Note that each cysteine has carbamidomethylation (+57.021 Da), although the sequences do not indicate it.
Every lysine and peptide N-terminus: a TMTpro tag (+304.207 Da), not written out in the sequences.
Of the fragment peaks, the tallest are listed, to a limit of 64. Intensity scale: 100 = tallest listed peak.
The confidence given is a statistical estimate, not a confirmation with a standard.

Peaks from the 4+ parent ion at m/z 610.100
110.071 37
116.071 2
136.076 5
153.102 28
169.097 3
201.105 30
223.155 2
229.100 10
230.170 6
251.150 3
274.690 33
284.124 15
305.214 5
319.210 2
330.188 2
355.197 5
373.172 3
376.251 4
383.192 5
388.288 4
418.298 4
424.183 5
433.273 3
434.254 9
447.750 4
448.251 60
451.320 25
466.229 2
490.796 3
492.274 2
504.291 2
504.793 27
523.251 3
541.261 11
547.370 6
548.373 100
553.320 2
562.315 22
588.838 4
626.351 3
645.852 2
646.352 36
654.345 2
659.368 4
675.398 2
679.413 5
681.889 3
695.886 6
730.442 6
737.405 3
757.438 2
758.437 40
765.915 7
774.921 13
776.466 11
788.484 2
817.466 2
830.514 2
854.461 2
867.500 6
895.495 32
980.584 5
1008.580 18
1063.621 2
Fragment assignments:
451.320  y1
548.373  y2
274.690  y2^2
679.413  y3
776.466  y4
376.251  b1
433.273  b2
562.315  b3
659.368  b4
758.437  b5
895.495  b6
448.251  b6^2
1008.580  b7
504.793  b7^2
553.320  b8^2
588.838  b9^2
646.352  b10^2
695.886  b11^2
774.921  b13^2
737.405  b12-H2O^2
765.915  b13-H2O^2
730.442  a5
867.500  a6
980.584  a7
169.097  int. PA
201.105  int. PM-CO
223.155  int. HI-CO
229.100  int. PM
251.150  int. HI
284.124  int. GEP
373.172  int. DVTG
383.192  int. GEPV
541.261  int. PADVTG
110.071  immonium H
305.214  tag ion
Top candidate: AGEPVHIPADVTGLPMPK
Conf.: 99%
Next best: nothing close
Modifications: only the fixed ones; Chemical formula: C98[13C]14H183N23[15N]4O30S; Calculated mass: 2436.3696 Da; Backbone bonds with an ion: 16 of 17; From protein: Titin (TTN, Q8WZ42); Precursor neutral mass: 2436.371 Da; Residues whose order the peaks leave open: T12-G13

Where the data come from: The origin of the sample is Homo sapiens. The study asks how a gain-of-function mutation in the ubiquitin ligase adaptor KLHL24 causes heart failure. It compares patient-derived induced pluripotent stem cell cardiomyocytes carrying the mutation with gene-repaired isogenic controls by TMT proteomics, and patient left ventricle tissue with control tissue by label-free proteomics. Protease used: trypsin. Fragmentation: HCD; instrument: Orbitrap Exploris 480.